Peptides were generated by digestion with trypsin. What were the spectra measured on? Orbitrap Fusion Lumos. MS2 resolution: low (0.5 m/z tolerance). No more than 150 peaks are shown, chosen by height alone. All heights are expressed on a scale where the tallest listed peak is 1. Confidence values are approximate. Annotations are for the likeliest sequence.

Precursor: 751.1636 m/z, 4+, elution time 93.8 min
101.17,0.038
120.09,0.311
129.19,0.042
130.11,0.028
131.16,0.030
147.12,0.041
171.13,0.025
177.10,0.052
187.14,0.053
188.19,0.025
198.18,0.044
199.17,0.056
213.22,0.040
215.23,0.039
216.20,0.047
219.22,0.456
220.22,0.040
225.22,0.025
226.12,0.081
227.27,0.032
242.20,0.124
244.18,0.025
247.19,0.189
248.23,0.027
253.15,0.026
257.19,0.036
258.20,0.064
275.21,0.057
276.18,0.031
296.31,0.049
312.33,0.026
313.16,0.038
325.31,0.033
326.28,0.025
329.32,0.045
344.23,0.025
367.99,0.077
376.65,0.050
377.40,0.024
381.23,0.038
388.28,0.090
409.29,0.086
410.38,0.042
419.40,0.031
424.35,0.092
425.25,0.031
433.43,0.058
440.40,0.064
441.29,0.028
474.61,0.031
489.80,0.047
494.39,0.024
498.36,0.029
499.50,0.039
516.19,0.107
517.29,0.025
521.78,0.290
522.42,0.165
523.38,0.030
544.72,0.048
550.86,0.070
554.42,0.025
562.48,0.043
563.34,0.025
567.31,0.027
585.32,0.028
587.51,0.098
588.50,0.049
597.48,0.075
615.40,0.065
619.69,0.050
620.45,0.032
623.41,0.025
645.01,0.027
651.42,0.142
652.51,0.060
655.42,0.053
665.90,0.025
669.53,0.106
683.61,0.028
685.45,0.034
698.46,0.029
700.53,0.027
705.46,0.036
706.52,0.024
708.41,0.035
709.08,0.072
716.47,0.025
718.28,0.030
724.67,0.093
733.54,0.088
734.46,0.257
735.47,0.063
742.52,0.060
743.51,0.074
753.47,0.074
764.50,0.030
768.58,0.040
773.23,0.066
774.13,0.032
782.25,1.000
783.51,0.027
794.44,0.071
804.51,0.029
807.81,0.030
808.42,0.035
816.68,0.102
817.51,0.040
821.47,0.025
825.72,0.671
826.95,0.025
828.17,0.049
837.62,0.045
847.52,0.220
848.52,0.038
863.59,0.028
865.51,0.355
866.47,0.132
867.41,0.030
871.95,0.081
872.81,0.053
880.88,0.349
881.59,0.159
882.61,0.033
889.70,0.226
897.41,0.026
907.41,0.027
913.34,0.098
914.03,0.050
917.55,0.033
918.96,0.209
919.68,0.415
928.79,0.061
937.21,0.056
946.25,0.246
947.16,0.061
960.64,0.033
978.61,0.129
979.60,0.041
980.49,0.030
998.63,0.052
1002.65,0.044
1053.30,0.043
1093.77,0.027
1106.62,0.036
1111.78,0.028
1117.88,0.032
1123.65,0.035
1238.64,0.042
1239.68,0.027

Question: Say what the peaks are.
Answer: 147.12 is y1 +K, 275.21 is y2 +Q, 388.28 is y3 +L, 516.19 is y4 +Q, 615.40 is y5 +V, 743.51 is y6 +K, 1123.65 is y9 +NEH, 1238.64 is y10 +D, 669.53 is y11++ +V, 733.54 is y12++ +Q, 782.25 is y13++ +P, 521.78 is y13+++, 825.72 is y14++ +S, 889.70 is y15++ +Q, 946.25 is y16++ +L, 247.19 is b2 +FV, 344.23 is b3 +P, 655.42 is b6 +PTL, 768.58 is b7 +I, 998.63 is b9 +ET, 1111.78 is b10 +I, 816.68 is y14-H2O++, 219.22 is a2, 120.09 is imm F, 517.29 is y4 isotope, 1239.68 is y10 isotope

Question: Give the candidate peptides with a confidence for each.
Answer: FVPPTLIETILQSPQVDNEHKVQLQK
ID confidence: confident
Other contenders: none in contention

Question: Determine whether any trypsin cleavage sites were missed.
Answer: After K21; 1 in total.